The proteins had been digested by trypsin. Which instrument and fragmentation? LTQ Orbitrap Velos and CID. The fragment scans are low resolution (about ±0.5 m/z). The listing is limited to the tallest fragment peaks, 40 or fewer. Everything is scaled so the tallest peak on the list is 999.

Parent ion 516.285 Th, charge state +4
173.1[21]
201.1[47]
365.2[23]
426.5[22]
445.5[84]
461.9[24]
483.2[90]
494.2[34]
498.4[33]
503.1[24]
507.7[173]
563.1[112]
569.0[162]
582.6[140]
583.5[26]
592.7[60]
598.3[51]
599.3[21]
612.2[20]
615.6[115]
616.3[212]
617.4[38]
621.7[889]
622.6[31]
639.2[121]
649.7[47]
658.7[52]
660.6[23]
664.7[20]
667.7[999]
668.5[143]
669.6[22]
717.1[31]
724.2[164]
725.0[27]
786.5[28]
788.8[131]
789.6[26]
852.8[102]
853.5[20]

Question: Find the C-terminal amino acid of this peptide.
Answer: Lysine, written K.

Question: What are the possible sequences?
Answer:
* AESAQELGLEVLAEKHPLK (near certain)

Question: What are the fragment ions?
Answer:
173.1	a2
201.1	b2
445.5	y12³⁺
483.2	y13³⁺
494.2	y4
569.0	y15³⁺
582.6	y10²⁺
598.3	b6-H2O
616.3	b6
617.4	b6 M+1
621.7	y17³⁺
639.2	y11²⁺
667.7	y12²⁺
724.2	y13²⁺
786.5	b8
788.8	y14²⁺
852.8	y15²⁺

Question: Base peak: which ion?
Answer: m/z 667.7 is labelled y12²⁺, which refers to the last 12 residues (GLEVLAEKHPLK), charge 2+.